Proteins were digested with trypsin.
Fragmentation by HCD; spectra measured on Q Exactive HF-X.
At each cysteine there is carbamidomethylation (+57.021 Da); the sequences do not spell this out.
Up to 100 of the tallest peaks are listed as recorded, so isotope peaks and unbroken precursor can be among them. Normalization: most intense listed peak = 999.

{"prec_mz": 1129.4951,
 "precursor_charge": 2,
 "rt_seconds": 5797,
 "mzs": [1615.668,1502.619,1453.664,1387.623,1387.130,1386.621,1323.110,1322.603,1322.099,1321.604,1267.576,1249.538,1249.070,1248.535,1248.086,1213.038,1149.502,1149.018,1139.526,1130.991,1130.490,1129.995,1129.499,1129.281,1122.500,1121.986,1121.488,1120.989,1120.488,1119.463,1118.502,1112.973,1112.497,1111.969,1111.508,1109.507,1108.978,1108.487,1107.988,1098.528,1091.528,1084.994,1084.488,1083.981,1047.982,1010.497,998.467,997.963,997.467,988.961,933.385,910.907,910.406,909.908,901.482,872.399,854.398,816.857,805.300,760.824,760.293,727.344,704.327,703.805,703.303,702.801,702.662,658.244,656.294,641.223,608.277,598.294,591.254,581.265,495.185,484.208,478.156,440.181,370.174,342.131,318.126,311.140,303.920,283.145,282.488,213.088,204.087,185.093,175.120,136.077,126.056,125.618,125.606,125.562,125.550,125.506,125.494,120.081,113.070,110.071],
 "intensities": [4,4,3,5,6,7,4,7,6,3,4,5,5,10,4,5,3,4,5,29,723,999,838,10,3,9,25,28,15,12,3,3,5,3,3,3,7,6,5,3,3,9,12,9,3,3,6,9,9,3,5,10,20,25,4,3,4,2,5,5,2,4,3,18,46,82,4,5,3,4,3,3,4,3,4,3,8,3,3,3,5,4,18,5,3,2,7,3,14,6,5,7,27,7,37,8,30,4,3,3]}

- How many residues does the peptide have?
  The peptide is 16 residues long.

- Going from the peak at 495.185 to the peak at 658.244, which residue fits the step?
  Here the gap is 163.059, a match for tyrosine (Y) with its residue mass of 163.063.

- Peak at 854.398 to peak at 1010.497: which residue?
  The gap comes to 156.099. The residue that fits is arginine (R), residue mass 156.101.

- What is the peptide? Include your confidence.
  1. YFESVLDREWQFYCCR (confident)

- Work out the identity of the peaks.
  120.081 -> Imm-F, 136.077 -> Imm-Y, 175.120 -> y1, 283.145 -> a2, 311.140 -> b2, 318.126 -> y2-NH3, 440.181 -> b3, 478.156 -> y3-NH3, 495.185 -> y3, 591.254 -> internal EWQF, 608.277 -> b5-H2O, 641.223 -> y4-NH3, 658.244 -> y4, 702.801 -> y9++, 703.303 -> y9++ 13C, 703.805 -> y9++ 13C2, 727.344 -> b11++, 816.857 -> y11++, 854.398 -> b7, 909.908 -> y13++, 910.406 -> y13++ 13C, 910.907 -> y13++ 13C2, 933.385 -> y6, 1010.497 -> b8, 1119.463 -> y7, 1120.488 -> precursor-H2O++, 1120.989 -> precursor-NH3++, 1121.488 -> precursor-NH3++ 13C, 1121.986 -> precursor-NH3++ 13C2, 1129.499 -> precursor++, 1129.995 -> precursor++ 13C, 1130.490 -> precursor++ 13C2, 1130.991 -> precursor++ 13C3, 1139.526 -> b9, 1453.664 -> b11, 1502.619 -> y10-NH3, 1615.668 -> y11-NH3

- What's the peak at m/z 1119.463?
  What appears at m/z 1119.463 is y7, namely the last 7 residues (WQFYCCR), charge 1+.

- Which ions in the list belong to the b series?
  b2, b3, b7, b8, b9 and b11.

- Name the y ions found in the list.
  y1, y3, y4, y6, y7, y9, y11 and y13.